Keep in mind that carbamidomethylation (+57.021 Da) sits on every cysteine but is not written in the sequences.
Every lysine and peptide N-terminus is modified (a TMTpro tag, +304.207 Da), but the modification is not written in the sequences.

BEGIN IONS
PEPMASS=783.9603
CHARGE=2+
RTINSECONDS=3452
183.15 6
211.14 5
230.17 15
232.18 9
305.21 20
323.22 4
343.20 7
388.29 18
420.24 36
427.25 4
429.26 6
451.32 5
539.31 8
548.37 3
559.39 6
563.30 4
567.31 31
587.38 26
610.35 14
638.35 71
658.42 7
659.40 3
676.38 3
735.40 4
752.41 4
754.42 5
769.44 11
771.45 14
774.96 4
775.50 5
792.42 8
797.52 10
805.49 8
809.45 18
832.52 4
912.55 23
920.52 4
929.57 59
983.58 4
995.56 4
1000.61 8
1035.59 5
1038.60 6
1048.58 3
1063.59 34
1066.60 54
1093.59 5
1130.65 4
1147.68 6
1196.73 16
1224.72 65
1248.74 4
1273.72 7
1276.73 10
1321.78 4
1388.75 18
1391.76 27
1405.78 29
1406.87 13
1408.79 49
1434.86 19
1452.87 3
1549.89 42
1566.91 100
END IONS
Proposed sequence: DFAPGKPLN
Certainty: firm, 99%
Also possible: n/a
Modifications: only the fixed ones | Calculated mass: 1565.9063 Da | Precursor error: -0.1 ppm | Matched intensity: 56% | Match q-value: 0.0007 | Precursor neutral mass: 1565.906 Da | Peptide ends: one end was not made by the enzyme
Ion assignments: 305.21 intact tag, 343.20 y(3), 420.24 b(1), 539.31 a(2), 567.31 b(2), 587.38 int(PGK), 610.35 a(3), 638.35 b(3), 658.42 int(APGK), 735.40 b(4), 774.96 parent-H2O²⁺, 775.50 y(4), 792.42 b(5), 797.52 int(PGKPL), 832.52 y(5), 912.55 y(6)-NH3, 929.57 y(6), 983.58 y(7)-NH3, 1000.61 y(7), 1130.65 y(8)-NH3, 1147.68 y(8), 1196.73 a(6), 1224.72 b(6), 1321.78 b(7), 1406.87 a(8), 1434.86 b(8), 1566.91 parent

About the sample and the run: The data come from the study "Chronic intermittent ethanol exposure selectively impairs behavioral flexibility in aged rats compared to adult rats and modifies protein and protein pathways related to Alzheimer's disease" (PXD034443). Species: Rattus norvegicus. The sample: material: hippocampus; time: aged (70 weeks old at start); tmt mix: ethanol gavage and water gavage rats; fraction: 6. The proteins underwent trypsin digestion. Instrument of acquisition: Q Exactive HF.